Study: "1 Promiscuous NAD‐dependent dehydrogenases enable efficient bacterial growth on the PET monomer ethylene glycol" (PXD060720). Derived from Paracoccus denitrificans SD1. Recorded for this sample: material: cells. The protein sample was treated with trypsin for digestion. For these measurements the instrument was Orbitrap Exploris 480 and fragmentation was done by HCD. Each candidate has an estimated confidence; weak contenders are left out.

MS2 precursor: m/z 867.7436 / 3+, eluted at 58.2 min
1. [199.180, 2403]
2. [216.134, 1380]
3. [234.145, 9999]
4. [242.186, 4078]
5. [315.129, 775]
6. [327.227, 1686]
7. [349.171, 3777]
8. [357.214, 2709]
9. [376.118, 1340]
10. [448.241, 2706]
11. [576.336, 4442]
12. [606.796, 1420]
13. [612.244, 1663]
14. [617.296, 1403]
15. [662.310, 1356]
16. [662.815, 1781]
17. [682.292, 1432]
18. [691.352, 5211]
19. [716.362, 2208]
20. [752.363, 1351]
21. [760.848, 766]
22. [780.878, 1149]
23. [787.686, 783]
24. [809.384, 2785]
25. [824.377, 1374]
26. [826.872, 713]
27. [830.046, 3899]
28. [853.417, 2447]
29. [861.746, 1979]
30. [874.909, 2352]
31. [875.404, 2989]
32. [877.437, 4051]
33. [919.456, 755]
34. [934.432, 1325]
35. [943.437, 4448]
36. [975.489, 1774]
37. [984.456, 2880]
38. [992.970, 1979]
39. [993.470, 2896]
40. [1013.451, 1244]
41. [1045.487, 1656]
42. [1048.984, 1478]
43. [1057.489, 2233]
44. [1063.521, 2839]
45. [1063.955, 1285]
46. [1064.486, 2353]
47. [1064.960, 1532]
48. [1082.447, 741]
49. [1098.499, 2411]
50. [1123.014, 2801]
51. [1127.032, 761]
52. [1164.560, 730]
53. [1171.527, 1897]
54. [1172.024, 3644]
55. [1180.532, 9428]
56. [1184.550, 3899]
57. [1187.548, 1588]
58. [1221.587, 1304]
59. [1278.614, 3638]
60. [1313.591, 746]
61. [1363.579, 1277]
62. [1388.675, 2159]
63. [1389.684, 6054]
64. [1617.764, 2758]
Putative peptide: LKDMEVHMGGPQGGTWWDKVDSK
Reliability: almost certain, 99%
Modified residues: none
Elemental formula: C114H173N31O35S2
Mass error: -2.4 ppm
Protein match: 2,3,4,5-tetrahydropyridine-2,6-dicarboxylate N-succinyltransferase (dapD, A1B507)
Residues: 70-92
Order not fixed by the main ion series: P11-Q12, S22-K23
Peak identities:
1. [199.180, 2403] = unassigned
2. [216.134, 1380] = y2-H2O
3. [234.145, 9999] = y2
4. [242.186, 4078] = b2
5. [315.129, 775] = unassigned
6. [327.227, 1686] = unassigned
7. [349.171, 3777] = y3
8. [357.214, 2709] = b3
9. [376.118, 1340] = DME internal
10. [448.241, 2706] = y4
11. [576.336, 4442] = y5
12. [606.796, 1420] = unassigned
13. [612.244, 1663] = unassigned
14. [617.296, 1403] = b5
15. [662.310, 1356] = b12^2+
16. [662.815, 1781] = b12^2+ M+1
17. [682.292, 1432] = unassigned
18. [691.352, 5211] = y6
19. [716.362, 2208] = b6
20. [752.363, 1351] = y13^2+
21. [760.848, 766] = b15-H2O^2+
22. [780.878, 1149] = y14^2+
23. [787.686, 783] = unassigned
24. [809.384, 2785] = y15^2+
25. [824.377, 1374] = unassigned
26. [826.872, 713] = unassigned
27. [830.046, 3899] = y22^3+
28. [853.417, 2447] = b7
29. [861.746, 1979] = p-H2O^3+
30. [874.909, 2352] = y16^2+
31. [875.404, 2989] = y16^2+ M+1
32. [877.437, 4051] = y7
33. [919.456, 755] = unassigned
34. [934.432, 1325] = y17-H2O^2+
35. [943.437, 4448] = y17^2+
36. [975.489, 1774] = unassigned
37. [984.456, 2880] = b8
38. [992.970, 1979] = y18^2+
39. [993.470, 2896] = y18^2+ M+1
40. [1013.451, 1244] = b18^2+
41. [1045.487, 1656] = unassigned
42. [1048.984, 1478] = y19-NH3^2+
43. [1057.489, 2233] = y19^2+
44. [1063.521, 2839] = y8
45. [1063.955, 1285] = unassigned
46. [1064.486, 2353] = unassigned
47. [1064.960, 1532] = unassigned
48. [1082.447, 741] = unassigned
49. [1098.499, 2411] = b10
50. [1123.014, 2801] = y20^2+
51. [1127.032, 761] = b20^2+
52. [1164.560, 730] = y9
53. [1171.527, 1897] = y21-H2O^2+
54. [1172.024, 3644] = y21-NH3^2+
55. [1180.532, 9428] = y21^2+
56. [1184.550, 3899] = b21^2+
57. [1187.548, 1588] = unassigned
58. [1221.587, 1304] = y10
59. [1278.614, 3638] = y11
60. [1313.591, 746] = unassigned
61. [1363.579, 1277] = unassigned
62. [1388.675, 2159] = y12-H2O
63. [1389.684, 6054] = unassigned
64. [1617.764, 2758] = y15